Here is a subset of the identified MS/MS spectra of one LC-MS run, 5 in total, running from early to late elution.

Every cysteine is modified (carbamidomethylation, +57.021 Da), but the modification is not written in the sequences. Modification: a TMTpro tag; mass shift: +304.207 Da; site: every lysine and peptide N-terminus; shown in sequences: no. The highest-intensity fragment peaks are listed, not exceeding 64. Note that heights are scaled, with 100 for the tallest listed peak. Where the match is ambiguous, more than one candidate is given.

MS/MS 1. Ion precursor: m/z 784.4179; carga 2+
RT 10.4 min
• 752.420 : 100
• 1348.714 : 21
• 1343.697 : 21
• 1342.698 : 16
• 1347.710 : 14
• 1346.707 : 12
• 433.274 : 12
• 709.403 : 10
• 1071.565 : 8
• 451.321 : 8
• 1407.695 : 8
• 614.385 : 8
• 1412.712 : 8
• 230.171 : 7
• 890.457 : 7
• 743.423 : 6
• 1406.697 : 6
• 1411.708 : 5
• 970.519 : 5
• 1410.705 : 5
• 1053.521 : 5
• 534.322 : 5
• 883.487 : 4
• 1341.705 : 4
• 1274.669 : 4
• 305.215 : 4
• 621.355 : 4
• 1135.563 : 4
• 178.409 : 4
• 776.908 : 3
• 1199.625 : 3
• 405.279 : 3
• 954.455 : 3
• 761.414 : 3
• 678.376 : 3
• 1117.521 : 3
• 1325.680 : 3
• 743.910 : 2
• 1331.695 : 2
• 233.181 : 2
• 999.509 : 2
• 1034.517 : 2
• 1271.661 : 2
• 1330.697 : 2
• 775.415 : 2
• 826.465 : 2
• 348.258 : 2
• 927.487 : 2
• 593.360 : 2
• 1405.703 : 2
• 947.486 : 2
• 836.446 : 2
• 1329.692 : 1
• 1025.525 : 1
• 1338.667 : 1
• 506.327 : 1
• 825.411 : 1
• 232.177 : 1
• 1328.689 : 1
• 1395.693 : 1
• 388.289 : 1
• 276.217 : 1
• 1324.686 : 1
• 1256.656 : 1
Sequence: QTSGM[+15.9949]EYK 99%
Error: +0.2 ppm
Share of listed intensity explained: 52%
Backbone bonds with an ion: 7 of 7
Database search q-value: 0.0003
Observed mass: 1566.821 Da
Fragment matches:
• 752.420 : 100 p-CH4SO²⁺
• 1348.714 : 21 unknown
• 1343.697 : 21 unknown
• 1342.698 : 16 unknown
• 1347.710 : 14 unknown
• 1346.707 : 12 unknown
• 433.274 : 12 b1
• 709.403 : 10 unknown
• 1071.565 : 8 y7-CH4SO
• 451.321 : 8 y1
• 1407.695 : 8 unknown
• 614.385 : 8 y2
• 1412.712 : 8 unknown
• 230.171 : 7 unknown
• 890.457 : 7 y4
• 743.423 : 6 y3
• 1406.697 : 6 unknown
• 1411.708 : 5 unknown
• 970.519 : 5 y6-CH4SO
• 1410.705 : 5 unknown
• 1053.521 : 5 b7-CH4SO
• 534.322 : 5 b2
• 883.487 : 4 y5-CH4SO
• 1341.705 : 4 unknown
• 1274.669 : 4 unknown
• 305.215 : 4 intact tag
• 621.355 : 4 b3
• 1135.563 : 4 y7
• 178.409 : 4 unknown
• 776.908 : 3 unknown
• 1199.625 : 3 unknown
• 405.279 : 3 a1
• 954.455 : 3 b6
• 761.414 : 3 b5-CH4SO
• 678.376 : 3 b4
• 1117.521 : 3 b7
• 1325.680 : 3 unknown
• 743.910 : 2 unknown
• 1331.695 : 2 unknown
• 233.181 : 2 unknown
• 999.509 : 2 unknown
• 1034.517 : 2 y6
• 1271.661 : 2 unknown
• 1330.697 : 2 unknown
• 775.415 : 2 p-H2O²⁺
• 826.465 : 2 y4-CH4SO
• 348.258 : 2 unknown
• 927.487 : 2 unknown
• 593.360 : 2 a3
• 1405.703 : 2 unknown
• 947.486 : 2 y5
• 836.446 : 2 unknown
• 1329.692 : 1 unknown
• 1025.525 : 1 unknown
• 1338.667 : 1 unknown
• 506.327 : 1 a2
• 825.411 : 1 b5
• 232.177 : 1 unknown
• 1328.689 : 1 unknown
• 1395.693 : 1 unknown
• 388.289 : 1 unknown
• 276.217 : 1 unknown
• 1324.686 : 1 unknown
• 1256.656 : 1 unknown

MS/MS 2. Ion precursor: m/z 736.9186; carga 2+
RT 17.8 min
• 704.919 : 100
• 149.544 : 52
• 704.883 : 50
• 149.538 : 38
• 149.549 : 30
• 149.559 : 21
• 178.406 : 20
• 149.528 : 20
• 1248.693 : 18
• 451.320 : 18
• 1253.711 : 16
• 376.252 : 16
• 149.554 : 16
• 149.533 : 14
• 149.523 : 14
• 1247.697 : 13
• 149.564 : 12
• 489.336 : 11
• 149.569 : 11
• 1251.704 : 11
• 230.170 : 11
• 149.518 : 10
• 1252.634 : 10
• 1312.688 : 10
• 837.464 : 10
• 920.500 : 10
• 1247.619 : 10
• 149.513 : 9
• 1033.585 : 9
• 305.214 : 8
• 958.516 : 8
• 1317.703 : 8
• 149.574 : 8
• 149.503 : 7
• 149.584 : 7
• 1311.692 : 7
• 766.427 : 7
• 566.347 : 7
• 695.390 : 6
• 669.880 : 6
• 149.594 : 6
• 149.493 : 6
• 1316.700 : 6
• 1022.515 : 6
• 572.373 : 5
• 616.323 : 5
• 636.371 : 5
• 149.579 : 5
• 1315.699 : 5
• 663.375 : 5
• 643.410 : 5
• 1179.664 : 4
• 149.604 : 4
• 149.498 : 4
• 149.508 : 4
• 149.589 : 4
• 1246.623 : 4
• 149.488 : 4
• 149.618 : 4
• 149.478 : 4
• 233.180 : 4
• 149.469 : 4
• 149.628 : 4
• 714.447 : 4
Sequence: ALM[+15.9949]AAEDK 90%
Error: +1.7 ppm
Share of listed intensity explained: 30%
Backbone bonds with an ion: 7 of 7
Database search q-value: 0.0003
Observed mass: 1471.823 Da
Fragment matches:
• 704.919 : 100 p-CH4SO²⁺
• 149.544 : 52 unknown
• 704.883 : 50 unknown
• 149.538 : 38 unknown
• 149.549 : 30 unknown
• 149.559 : 21 unknown
• 178.406 : 20 unknown
• 149.528 : 20 unknown
• 1248.693 : 18 unknown
• 451.320 : 18 y1
• 1253.711 : 16 unknown
• 376.252 : 16 b1
• 149.554 : 16 unknown
• 149.533 : 14 unknown
• 149.523 : 14 unknown
• 1247.697 : 13 unknown
• 149.564 : 12 unknown
• 489.336 : 11 b2
• 149.569 : 11 unknown
• 1251.704 : 11 unknown
• 230.170 : 11 unknown
• 149.518 : 10 unknown
• 1252.634 : 10 unknown
• 1312.688 : 10 unknown
• 837.464 : 10 y5
• 920.500 : 10 y6-CH4SO
• 1247.619 : 10 unknown
• 149.513 : 9 unknown
• 1033.585 : 9 y7-CH4SO
• 305.214 : 8 intact tag
• 958.516 : 8 b7-CH4SO
• 1317.703 : 8 unknown
• 149.574 : 8 unknown
• 149.503 : 7 unknown
• 149.584 : 7 unknown
• 1311.692 : 7 unknown
• 766.427 : 7 y4
• 566.347 : 7 y2
• 695.390 : 6 y3
• 669.880 : 6 unknown
• 149.594 : 6 unknown
• 149.493 : 6 unknown
• 1316.700 : 6 unknown
• 1022.515 : 6 b7
• 572.373 : 5 b3-CH4SO
• 616.323 : 5 unknown
• 636.371 : 5 b3
• 149.579 : 5 unknown
• 1315.699 : 5 unknown
• 663.375 : 5 unknown
• 643.410 : 5 b4-CH4SO
• 1179.664 : 4 unknown
• 149.604 : 4 unknown
• 149.498 : 4 unknown
• 149.508 : 4 unknown
• 149.589 : 4 unknown
• 1246.623 : 4 unknown
• 149.488 : 4 unknown
• 149.618 : 4 unknown
• 149.478 : 4 unknown
• 233.180 : 4 unknown
• 149.469 : 4 unknown
• 149.628 : 4 unknown
• 714.447 : 4 b5-CH4SO

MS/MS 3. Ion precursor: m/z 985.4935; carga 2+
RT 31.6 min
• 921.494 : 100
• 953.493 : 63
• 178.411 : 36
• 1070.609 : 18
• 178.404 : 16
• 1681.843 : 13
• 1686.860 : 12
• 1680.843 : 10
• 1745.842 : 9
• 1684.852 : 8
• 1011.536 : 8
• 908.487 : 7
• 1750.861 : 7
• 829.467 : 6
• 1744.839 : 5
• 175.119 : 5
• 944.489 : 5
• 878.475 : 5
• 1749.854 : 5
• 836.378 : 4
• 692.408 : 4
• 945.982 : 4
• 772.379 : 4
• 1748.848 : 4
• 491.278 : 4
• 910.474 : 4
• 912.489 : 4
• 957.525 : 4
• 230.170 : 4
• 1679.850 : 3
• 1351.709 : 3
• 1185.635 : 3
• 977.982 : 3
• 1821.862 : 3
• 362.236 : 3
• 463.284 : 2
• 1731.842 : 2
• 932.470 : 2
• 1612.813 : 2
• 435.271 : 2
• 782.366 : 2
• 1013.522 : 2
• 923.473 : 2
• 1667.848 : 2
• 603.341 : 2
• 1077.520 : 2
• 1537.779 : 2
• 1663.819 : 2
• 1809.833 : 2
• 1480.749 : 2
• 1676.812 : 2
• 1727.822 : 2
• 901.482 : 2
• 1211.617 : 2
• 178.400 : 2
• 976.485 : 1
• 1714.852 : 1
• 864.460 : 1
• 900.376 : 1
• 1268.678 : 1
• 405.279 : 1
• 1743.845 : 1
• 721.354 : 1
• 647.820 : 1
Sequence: GEM[+15.9949]M[+15.9949]DLQHGSLFLR 90%
Error: +0.1 ppm
Share of listed intensity explained: 28%
Backbone bonds with an ion: 9 of 13
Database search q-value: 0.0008
Observed mass: 1968.972 Da
Fragment matches:
• 921.494 : 100 unknown
• 953.493 : 63 p-CH4SO²⁺
• 178.411 : 36 unknown
• 1070.609 : 18 y9
• 178.404 : 16 unknown
• 1681.843 : 13 unknown
• 1686.860 : 12 unknown
• 1680.843 : 10 unknown
• 1745.842 : 9 unknown
• 1684.852 : 8 unknown
• 1011.536 : 8 unknown
• 908.487 : 7 unknown
• 1750.861 : 7 unknown
• 829.467 : 6 y7
• 1744.839 : 5 unknown
• 175.119 : 5 y1
• 944.489 : 5 unknown
• 878.475 : 5 unknown
• 1749.854 : 5 unknown
• 836.378 : 4 b5-CH4SO
• 692.408 : 4 y6
• 945.982 : 4 unknown
• 772.379 : 4 unknown
• 1748.848 : 4 unknown
• 491.278 : 4 b2
• 910.474 : 4 unknown
• 912.489 : 4 unknown
• 957.525 : 4 y8
• 230.170 : 4 unknown
• 1679.850 : 3 unknown
• 1351.709 : 3 unknown
• 1185.635 : 3 y10
• 977.982 : 3 unknown
• 1821.862 : 3 unknown
• 362.236 : 3 b1
• 463.284 : 2 a2
• 1731.842 : 2 unknown
• 932.470 : 2 unknown
• 1612.813 : 2 unknown
• 435.271 : 2 y3
• 782.366 : 2 unknown
• 1013.522 : 2 unknown
• 923.473 : 2 unknown
• 1667.848 : 2 unknown
• 603.341 : 2 unknown
• 1077.520 : 2 b7-CH4SO
• 1537.779 : 2 unknown
• 1663.819 : 2 unknown
• 1809.833 : 2 unknown
• 1480.749 : 2 unknown
• 1676.812 : 2 unknown
• 1727.822 : 2 unknown
• 901.482 : 2 unknown
• 1211.617 : 2 unknown
• 178.400 : 2 unknown
• 976.485 : 1 p-H2O²⁺
• 1714.852 : 1 unknown
• 864.460 : 1 unknown
• 900.376 : 1 b5
• 1268.678 : 1 y11-CH4SO
• 405.279 : 1 unknown
• 1743.845 : 1 unknown
• 721.354 : 1 b4-CH4SO
• 647.820 : 1 unknown

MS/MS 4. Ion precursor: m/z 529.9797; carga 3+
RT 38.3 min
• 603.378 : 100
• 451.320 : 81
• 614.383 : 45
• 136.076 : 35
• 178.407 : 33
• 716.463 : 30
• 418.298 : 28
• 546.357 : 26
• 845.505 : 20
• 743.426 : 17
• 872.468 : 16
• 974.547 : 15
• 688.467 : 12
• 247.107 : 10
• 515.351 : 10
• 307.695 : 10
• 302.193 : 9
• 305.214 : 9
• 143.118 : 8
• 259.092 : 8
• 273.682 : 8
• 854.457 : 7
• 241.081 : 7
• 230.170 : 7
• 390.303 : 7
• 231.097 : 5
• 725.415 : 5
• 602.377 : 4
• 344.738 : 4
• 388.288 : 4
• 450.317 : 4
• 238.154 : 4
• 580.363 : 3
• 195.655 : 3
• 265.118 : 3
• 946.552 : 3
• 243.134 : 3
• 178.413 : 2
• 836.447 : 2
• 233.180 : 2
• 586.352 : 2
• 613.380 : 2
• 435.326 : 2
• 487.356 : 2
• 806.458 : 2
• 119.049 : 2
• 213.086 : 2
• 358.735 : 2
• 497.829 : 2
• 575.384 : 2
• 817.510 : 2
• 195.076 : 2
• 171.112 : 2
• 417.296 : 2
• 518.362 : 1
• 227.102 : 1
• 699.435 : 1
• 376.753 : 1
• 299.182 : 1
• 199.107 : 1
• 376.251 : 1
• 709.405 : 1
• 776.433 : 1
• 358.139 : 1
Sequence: IQGIEEYK 99%
Error: +0.5 ppm
Share of listed intensity explained: 78%
Backbone bonds with an ion: 7 of 7
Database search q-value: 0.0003
Observed mass: 1586.917 Da
Fragment matches:
• 603.378 : 100 b3
• 451.320 : 81 y1
• 614.383 : 45 y2
• 136.076 : 35 imm(Y)
• 178.407 : 33 unknown
• 716.463 : 30 b4
• 418.298 : 28 b1
• 546.357 : 26 b2
• 845.505 : 20 b5
• 743.426 : 17 y3
• 872.468 : 16 y4
• 974.547 : 15 b6
• 688.467 : 12 a4
• 247.107 : 10 unknown
• 515.351 : 10 unknown
• 307.695 : 10 y2²⁺
• 302.193 : 9 unknown
• 305.214 : 9 intact tag
• 143.118 : 8 int(GI-CO)
• 259.092 : 8 int(EE)
• 273.682 : 8 unknown
• 854.457 : 7 y4-H2O
• 241.081 : 7 int(EE-H2O)
• 230.170 : 7 unknown
• 390.303 : 7 a1
• 231.097 : 5 int(EE-CO)
• 725.415 : 5 y3-H2O
• 602.377 : 4 unknown
• 344.738 : 4 unknown
• 388.288 : 4 unknown
• 450.317 : 4 unknown
• 238.154 : 4 unknown
• 580.363 : 3 unknown
• 195.655 : 3 unknown
• 265.118 : 3 unknown
• 946.552 : 3 a6
• 243.134 : 3 int(IE)
• 178.413 : 2 unknown
• 836.447 : 2 unknown
• 233.180 : 2 unknown
• 586.352 : 2 b3-NH3
• 613.380 : 2 unknown
• 435.326 : 2 unknown
• 487.356 : 2 unknown
• 806.458 : 2 unknown
• 119.049 : 2 unknown
• 213.086 : 2 unknown
• 358.735 : 2 unknown
• 497.829 : 2 unknown
• 575.384 : 2 a3
• 817.510 : 2 a5
• 195.076 : 2 unknown
• 171.112 : 2 int(GI)
• 417.296 : 2 unknown
• 518.362 : 1 a2
• 227.102 : 1 unknown
• 699.435 : 1 b4-NH3
• 376.753 : 1 unknown
• 299.182 : 1 y2-NH3²⁺
• 199.107 : 1 unknown
• 376.251 : 1 unknown
• 709.405 : 1 unknown
• 776.433 : 1 unknown
• 358.139 : 1 unknown

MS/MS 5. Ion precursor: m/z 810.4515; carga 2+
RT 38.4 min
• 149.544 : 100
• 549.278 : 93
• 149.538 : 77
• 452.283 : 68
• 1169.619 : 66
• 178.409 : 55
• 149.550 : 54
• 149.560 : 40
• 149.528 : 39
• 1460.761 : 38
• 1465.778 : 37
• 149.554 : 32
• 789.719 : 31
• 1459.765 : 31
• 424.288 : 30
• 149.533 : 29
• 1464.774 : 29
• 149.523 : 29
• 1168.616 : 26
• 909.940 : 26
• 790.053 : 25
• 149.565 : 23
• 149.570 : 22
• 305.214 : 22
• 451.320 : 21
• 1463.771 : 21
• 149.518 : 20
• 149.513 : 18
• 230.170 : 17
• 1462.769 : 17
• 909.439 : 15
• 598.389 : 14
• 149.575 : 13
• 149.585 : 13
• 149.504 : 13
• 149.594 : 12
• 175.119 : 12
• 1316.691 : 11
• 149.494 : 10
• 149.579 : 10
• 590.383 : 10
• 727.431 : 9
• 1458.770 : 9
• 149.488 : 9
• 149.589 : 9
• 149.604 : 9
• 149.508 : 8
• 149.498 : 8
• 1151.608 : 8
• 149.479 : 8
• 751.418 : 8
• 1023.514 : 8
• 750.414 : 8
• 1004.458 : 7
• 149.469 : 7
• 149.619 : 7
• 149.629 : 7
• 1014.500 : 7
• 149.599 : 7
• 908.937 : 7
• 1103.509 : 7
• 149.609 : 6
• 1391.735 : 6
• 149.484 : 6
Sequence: FPSQEEFK 90%
Error: +2.0 ppm
Share of listed intensity explained: 13%
Backbone bonds with an ion: 4 of 7
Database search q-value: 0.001
Observed mass: 1618.888 Da
Fragment matches:
• 149.544 : 100 unknown
• 549.278 : 93 unknown
• 149.538 : 77 unknown
• 452.283 : 68 b1
• 1169.619 : 66 unknown
• 178.409 : 55 unknown
• 149.550 : 54 unknown
• 149.560 : 40 unknown
• 149.528 : 39 unknown
• 1460.761 : 38 unknown
• 1465.778 : 37 unknown
• 149.554 : 32 unknown
• 789.719 : 31 unknown
• 1459.765 : 31 unknown
• 424.288 : 30 a1
• 149.533 : 29 unknown
• 1464.774 : 29 unknown
• 149.523 : 29 unknown
• 1168.616 : 26 y7
• 909.940 : 26 unknown
• 790.053 : 25 unknown
• 149.565 : 23 unknown
• 149.570 : 22 unknown
• 305.214 : 22 intact tag
• 451.320 : 21 y1
• 1463.771 : 21 unknown
• 149.518 : 20 unknown
• 149.513 : 18 unknown
• 230.170 : 17 unknown
• 1462.769 : 17 unknown
• 909.439 : 15 unknown
• 598.389 : 14 y2
• 149.575 : 13 unknown
• 149.585 : 13 unknown
• 149.504 : 13 unknown
• 149.594 : 12 unknown
• 175.119 : 12 unknown
• 1316.691 : 11 unknown
• 149.494 : 10 unknown
• 149.579 : 10 unknown
• 590.383 : 10 unknown
• 727.431 : 9 y3
• 1458.770 : 9 unknown
• 149.488 : 9 unknown
• 149.589 : 9 unknown
• 149.604 : 9 unknown
• 149.508 : 8 unknown
• 149.498 : 8 unknown
• 1151.608 : 8 unknown
• 149.479 : 8 unknown
• 751.418 : 8 unknown
• 1023.514 : 8 unknown
• 750.414 : 8 unknown
• 1004.458 : 7 unknown
• 149.469 : 7 unknown
• 149.619 : 7 unknown
• 149.629 : 7 unknown
• 1014.500 : 7 unknown
• 149.599 : 7 unknown
• 908.937 : 7 unknown
• 1103.509 : 7 unknown
• 149.609 : 6 unknown
• 1391.735 : 6 unknown
• 149.484 : 6 unknown

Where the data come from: The sample was sourced from Homo sapiens. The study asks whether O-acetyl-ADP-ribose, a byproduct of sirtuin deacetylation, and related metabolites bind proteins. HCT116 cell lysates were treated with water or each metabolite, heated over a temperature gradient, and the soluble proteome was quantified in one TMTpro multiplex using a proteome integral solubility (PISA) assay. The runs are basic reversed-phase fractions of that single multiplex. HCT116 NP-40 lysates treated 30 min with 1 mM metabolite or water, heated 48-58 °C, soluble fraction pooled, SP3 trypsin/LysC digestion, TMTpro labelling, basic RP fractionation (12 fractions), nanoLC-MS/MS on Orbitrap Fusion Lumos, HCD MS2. Sample details: strain: HCT116; material: cell lysate; extract: soluble fraction after 48-58 °C heat gradient; multiplexed treatments: water control, O-acetyl-ADP-ribose, ADP-ribose, nicotinamide, NAD, AMP (1 mM each). Enzyme: trypsin. Note that the data were acquired on Orbitrap Fusion Lumos with HCD fragmentation.